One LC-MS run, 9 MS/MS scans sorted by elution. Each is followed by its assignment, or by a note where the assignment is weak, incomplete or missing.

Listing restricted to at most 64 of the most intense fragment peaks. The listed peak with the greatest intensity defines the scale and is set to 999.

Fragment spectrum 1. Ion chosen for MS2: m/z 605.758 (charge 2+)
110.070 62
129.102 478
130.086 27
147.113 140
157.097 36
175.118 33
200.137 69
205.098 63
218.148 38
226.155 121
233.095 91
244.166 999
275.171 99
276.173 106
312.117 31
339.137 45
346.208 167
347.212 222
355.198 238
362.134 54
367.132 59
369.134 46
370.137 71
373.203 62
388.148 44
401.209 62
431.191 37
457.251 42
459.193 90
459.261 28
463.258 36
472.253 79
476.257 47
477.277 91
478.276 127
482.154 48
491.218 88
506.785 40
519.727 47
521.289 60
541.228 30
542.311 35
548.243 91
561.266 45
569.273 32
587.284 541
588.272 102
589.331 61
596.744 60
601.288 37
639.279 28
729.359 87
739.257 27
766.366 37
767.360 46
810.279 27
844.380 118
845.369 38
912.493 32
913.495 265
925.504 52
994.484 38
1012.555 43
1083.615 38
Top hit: DGGHDQEAPRE
P(correct): 0.90
Calculated monoisotopic mass: 1209.5010 Da; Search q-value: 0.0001; Protein match: Uncharacterized protein (Amuc_1959, B2UNQ6)
Ions assigned:
401.21	y3
472.25	y4
601.29	y5
729.36	y6
844.38	y7
491.22	y8++
519.73	y9++
548.24	y10++
367.13	b4
482.15	b5
739.26	b7
370.14	b7++
810.28	b8
339.14	a4
596.74	prec-H2O++
110.07	H immonium

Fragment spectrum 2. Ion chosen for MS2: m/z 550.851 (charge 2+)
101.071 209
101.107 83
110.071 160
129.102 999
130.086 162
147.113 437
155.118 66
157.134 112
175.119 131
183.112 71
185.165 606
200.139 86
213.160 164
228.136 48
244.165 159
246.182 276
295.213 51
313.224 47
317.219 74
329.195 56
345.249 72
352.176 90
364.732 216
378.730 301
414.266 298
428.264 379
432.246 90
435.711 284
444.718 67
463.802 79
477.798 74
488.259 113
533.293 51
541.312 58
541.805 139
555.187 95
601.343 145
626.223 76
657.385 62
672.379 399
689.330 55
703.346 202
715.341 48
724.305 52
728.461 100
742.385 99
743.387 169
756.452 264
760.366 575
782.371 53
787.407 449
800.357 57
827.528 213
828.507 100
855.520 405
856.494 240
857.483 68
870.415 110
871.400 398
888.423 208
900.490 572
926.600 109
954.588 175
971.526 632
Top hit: GRKFPAVVVK
P(correct): 0.85
Calculated monoisotopic mass: 1099.6866 Da; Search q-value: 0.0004; Protein match: Aminomethyltransferase (gcvT, B2UNH2)
Ions assigned:
147.11	y1
246.18	y2
345.25	y3
657.39	b6
329.20	b6++
756.45	b7
378.73	b7++
855.52	b8
428.26	b8++
954.59	b9
477.80	b9++
129.10	y1-H2O
130.09	y1-NH3
728.46	a7
827.53	a8
101.11	K immonium
Apparently also in the isolation window: KALDALQNAR (2+, m/z 550.31): y1 175.12, b2 200.14, b3 313.22, y4 488.26, y5 601.34, y6 672.38, y7 787.41, y8 900.49, y9 971.53

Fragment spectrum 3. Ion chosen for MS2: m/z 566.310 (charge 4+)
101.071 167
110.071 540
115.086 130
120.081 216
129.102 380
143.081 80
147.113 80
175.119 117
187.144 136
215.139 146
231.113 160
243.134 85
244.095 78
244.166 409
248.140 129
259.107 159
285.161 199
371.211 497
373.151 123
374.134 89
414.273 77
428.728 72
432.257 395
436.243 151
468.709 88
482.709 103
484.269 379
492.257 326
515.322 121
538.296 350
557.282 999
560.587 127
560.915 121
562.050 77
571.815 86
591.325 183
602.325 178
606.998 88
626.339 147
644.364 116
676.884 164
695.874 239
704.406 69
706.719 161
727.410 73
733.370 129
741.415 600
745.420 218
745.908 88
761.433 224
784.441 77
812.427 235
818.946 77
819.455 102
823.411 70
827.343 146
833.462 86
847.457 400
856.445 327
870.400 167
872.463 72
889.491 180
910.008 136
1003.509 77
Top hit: GQEIVREPRPVEVFGHGISR
P(correct): 0.90
Calculated monoisotopic mass: 2261.2029 Da; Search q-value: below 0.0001; Protein match: tRNA pseudouridine synthase B (truB, B2UQ50)
Ions assigned:
175.12	y1
432.26	y4
285.16	y5++
626.34	y6
484.27	y13+++
812.43	b7
695.87	b12++
745.42	b13++
818.95	b14++
847.46	b15++
492.26	y9-H2O++
562.05	prec-NH3++++
101.07	Q immonium
110.07	H immonium
120.08	F immonium
819.46	b14++ 13C
Apparently also in the isolation window: QFDPETGLPK (2+, m/z 566.29): y1 147.11, y2 244.17, y4 414.27, y5 515.32, y6 644.36, y7 741.42, y8 856.45, y9 1003.51

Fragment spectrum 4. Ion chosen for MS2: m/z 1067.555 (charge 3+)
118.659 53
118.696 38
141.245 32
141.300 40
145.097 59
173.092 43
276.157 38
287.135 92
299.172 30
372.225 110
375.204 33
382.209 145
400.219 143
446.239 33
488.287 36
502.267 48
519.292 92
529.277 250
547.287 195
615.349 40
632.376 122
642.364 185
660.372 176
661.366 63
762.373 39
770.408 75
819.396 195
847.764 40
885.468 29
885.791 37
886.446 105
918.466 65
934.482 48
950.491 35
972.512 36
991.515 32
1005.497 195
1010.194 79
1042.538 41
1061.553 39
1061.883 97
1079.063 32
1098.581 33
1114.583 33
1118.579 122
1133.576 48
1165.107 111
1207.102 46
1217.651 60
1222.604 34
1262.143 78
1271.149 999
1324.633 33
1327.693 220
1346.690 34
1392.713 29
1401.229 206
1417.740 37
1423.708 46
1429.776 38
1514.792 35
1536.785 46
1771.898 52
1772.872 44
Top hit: TAGGLFLPDTAKEKPQEAEVISVGTGGRDEK
P(correct): 0.99
Calculated monoisotopic mass: 3199.6361 Da; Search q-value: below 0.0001; Protein match: Co-chaperonin GroES (groES, B2UKV7)
Ions assigned:
276.16	y2
762.37	y7
819.40	y8
918.47	y9
1005.50	y10
1118.58	y11
1217.65	y12
1346.69	y13
1417.74	y14
1771.90	y17
886.45	y17++
950.49	y18++
1079.06	y20++
1114.58	y21++
1165.11	y22++
1222.60	y23++
1271.15	y24++
1401.23	y26++
1514.79	y29++
1010.19	y29+++
173.09	b2
287.14	b4
400.22	b5
547.29	b6
660.37	b7
1429.78	b14
1098.58	b21++
1327.69	b27++
1392.71	y26-NH3++
382.21	b5-H2O
529.28	b6-H2O
642.36	b7-H2O
1133.58	b22-NH3++
1262.14	b25-NH3++
145.10	a2
372.23	a5
519.29	a6
632.38	a7
1061.55	prec-H2O+++
1061.88	prec-NH3+++
299.17	int. AGGL
375.20	int. GGLF

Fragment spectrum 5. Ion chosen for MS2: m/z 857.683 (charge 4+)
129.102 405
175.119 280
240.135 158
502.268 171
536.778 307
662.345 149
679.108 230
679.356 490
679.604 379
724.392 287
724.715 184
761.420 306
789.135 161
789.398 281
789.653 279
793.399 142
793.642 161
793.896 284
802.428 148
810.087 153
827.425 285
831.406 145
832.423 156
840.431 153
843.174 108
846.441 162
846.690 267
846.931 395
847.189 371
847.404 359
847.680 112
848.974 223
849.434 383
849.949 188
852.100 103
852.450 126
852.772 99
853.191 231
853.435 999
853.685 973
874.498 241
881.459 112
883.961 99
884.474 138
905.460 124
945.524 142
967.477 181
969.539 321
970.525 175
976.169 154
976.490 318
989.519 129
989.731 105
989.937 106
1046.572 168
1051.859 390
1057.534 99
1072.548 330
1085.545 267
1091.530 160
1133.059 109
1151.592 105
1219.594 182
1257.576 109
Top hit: ASVPASSDREGAEFTRLPVSWTVNPRDAANAR
P(correct): 0.90
Calculated monoisotopic mass: 3426.7029 Da; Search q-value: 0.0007; Protein match: Glycosyl hydrolase family 98 putative carbohydrate binding module (Amuc_1438, B2UKY7)
Ions assigned:
175.12	y1
502.27	y5
827.43	y15++
883.96	y16++
724.39	y19+++
810.09	y22+++
1057.53	y29+++
793.40	y29++++
1257.58	b13
831.41	b16++
853.44	b24+++
976.17	b27+++
852.45	y8-H2O
967.48	y9-NH3
240.14	b3-H2O
853.19	prec-H2O++++
Apparently also in the isolation window: ASIIEARVEPGTGSSATAIVESGTIR (3+, m/z 858.13): y6 662.35, y7 761.42, y8 874.50, b9 969.54

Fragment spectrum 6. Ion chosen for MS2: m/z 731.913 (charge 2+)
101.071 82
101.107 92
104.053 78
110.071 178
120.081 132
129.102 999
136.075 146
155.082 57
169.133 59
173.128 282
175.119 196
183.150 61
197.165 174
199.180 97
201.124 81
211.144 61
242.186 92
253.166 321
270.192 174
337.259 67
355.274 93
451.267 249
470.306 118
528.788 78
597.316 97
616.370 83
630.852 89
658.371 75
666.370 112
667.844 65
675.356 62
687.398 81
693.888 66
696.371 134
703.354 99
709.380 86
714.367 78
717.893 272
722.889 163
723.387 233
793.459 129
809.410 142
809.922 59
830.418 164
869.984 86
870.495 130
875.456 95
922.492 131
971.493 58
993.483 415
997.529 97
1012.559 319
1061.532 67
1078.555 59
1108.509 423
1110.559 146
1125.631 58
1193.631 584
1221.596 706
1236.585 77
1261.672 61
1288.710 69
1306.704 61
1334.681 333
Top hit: IRPVVQFGDLYR
P(correct): 0.90
Calculated monoisotopic mass: 1461.8092 Da; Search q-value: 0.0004; Protein match: Alpha-galactosidase (Amuc_0855, B2UQF3)
Ions assigned:
175.12	y1
451.27	y3
1193.63	y10
597.32	y10++
270.19	b2
1012.56	b9
1125.63	b10
1288.71	b11
1078.56	y9-H2O
666.37	y11-H2O++
253.17	b2-NH3
101.07	Q immonium
120.08	F immonium
136.08	Y immonium

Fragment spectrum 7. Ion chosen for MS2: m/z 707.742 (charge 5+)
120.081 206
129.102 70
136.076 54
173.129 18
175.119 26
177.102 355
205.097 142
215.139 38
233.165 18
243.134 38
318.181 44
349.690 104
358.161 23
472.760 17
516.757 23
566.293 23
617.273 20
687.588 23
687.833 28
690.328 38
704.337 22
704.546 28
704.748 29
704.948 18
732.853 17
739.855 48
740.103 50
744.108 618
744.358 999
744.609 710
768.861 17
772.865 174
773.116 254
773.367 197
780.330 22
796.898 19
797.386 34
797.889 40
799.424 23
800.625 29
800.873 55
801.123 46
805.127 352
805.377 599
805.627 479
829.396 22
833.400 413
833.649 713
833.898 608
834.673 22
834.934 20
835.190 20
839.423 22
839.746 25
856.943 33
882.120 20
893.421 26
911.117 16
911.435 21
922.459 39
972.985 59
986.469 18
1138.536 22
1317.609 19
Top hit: GFLEDPEWNRLQQRGDVDFAYANDFGRYR
P(correct): 0.60
Ions assigned:
175.12	y1
349.69	y5++
690.33	y11++
205.10	b2
318.18	b3
177.10	a2
704.34	prec-NH3^5
120.08	F immonium
136.08	Y immonium

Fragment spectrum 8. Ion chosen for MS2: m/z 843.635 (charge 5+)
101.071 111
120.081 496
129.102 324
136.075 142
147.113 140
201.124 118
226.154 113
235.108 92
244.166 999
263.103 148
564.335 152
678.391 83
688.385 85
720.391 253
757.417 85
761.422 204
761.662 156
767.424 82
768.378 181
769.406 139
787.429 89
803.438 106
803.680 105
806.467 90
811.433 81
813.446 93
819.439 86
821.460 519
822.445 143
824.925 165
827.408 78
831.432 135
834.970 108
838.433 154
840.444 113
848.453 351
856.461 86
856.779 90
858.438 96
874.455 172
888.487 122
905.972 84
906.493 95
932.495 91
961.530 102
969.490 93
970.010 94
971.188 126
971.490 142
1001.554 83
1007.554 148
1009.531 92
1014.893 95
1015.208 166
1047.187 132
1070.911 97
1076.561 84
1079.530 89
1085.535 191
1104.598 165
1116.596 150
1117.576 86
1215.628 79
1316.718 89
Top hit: FDPESFRGKVLIFTTAQSAKTLELDDNDNLQDTFIPK
P(correct): 0.90
Calculated monoisotopic mass: 4213.1219 Da; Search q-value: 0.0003; Protein match: Prepilin-type N-terminal cleavage/methylation domain-containing protein (Amuc_0394, B2UNC1)
Ions assigned:
147.11	y1
244.17	y2
720.39	y6
848.45	y7
961.53	y8
263.10	b2
819.44	b14++
813.45	b22+++
856.46	b23+++
932.50	b25+++
1047.19	b28+++
129.10	y1-H2O
226.15	y2-H2O
831.43	y7-NH3
235.11	a2
101.07	Q immonium
120.08	F immonium

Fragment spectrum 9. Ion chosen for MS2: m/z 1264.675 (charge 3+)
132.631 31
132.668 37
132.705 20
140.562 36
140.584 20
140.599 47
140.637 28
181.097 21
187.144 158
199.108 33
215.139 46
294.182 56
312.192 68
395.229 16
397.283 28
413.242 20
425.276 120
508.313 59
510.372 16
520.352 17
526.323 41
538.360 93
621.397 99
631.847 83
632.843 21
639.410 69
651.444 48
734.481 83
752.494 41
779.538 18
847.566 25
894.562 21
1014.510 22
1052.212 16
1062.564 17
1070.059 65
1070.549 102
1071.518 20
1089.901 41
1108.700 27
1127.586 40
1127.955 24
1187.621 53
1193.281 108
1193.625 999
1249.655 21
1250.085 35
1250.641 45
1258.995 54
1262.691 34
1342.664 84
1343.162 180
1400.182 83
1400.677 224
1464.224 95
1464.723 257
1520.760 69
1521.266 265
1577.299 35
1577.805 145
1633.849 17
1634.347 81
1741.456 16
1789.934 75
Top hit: TIPTLLIIKDGEIMDTMVGASSKDAIMQRLRPFM
P(correct): 0.90
Calculated monoisotopic mass: 3790.9858 Da; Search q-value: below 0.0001; Protein match: Thioredoxin (Amuc_0691, B2UPZ3)
Ions assigned:
1262.69	y10
631.85	y10++
1070.06	y19++
1342.66	y24++
1400.18	y25++
1464.22	y26++
1520.76	y27++
1577.30	y28++
1633.85	y29++
215.14	b2
312.19	b3
413.24	b4
526.32	b5
639.41	b6
752.49	b7
1108.70	b10
1789.93	y16-H2O
294.18	b3-H2O
395.23	b4-H2O
508.31	b5-H2O
621.40	b6-H2O
734.48	b7-H2O
847.57	b8-H2O
187.14	a2
1259.00	prec-NH3+++
425.28	int. IPTL
538.36	int. PTLLI
651.44	int. PTLLII
1343.16	y24++ 13C
1400.68	y25++ 13C
1464.72	y26++ 13C

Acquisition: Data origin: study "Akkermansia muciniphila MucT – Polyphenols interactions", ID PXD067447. Species: Akkermansia muciniphila ATCC BAA-835. Conditions of this sample: strain: MucT (ATCC BAA-835); material: cells; medium: basal medium; treatment: vehicle control; time: 12 h. Protease for the digest: trypsin. Which instrument and fragmentation? Orbitrap Exploris 480 and HCD.